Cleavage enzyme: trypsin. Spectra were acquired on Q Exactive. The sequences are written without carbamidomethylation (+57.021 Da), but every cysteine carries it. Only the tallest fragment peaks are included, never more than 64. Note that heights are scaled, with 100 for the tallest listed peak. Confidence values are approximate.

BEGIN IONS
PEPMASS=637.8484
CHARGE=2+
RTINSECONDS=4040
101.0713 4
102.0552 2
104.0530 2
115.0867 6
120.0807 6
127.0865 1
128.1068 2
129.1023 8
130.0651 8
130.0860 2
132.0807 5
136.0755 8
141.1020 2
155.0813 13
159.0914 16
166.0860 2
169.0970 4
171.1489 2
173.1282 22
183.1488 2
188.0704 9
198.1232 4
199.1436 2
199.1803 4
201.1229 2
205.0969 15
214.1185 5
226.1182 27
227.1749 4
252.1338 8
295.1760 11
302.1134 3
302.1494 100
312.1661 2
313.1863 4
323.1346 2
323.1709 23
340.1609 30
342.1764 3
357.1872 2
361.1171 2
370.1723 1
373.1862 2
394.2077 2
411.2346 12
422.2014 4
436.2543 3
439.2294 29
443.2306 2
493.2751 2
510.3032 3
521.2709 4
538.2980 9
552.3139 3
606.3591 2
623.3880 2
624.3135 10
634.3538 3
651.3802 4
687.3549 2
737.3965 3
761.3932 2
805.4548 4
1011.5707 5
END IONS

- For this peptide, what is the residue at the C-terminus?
  W, that is, tryptophan.

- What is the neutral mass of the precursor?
  M = (m/z − 1.00728) × 2 = 1273.682 Da.

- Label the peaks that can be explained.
  205.10 y1, 302.15 y2, 373.19 y3, 624.31 y6, 737.40 y7, 226.12 b2, 340.16 b3, 439.23 b4, 538.30 b5, 651.38 b6, 805.45 b8, 323.13 b3-NH3, 422.20 b4-NH3, 521.27 b5-NH3, 634.35 b6-NH3, 198.12 a2, 312.17 a3, 411.23 a4, 510.30 a5, 623.39 a6, 127.09 int. PG-CO, 141.10 int. PA-CO, 155.08 int. PG, 169.10 int. PA, 171.15 int. VV-CO, 199.14 int. VV, 214.12 int. NV, 252.13 int. PGP, 313.19 int. NVV, 323.17 int. PGPA, 342.18 int. QNV, 101.07 imm Q, 159.09 imm W

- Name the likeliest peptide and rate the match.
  {"PQNVVLPGPAPW": "confident"}

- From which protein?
  PDZ and LIM domain protein 3 (Pdlim3, O70209), residues 2 to 13.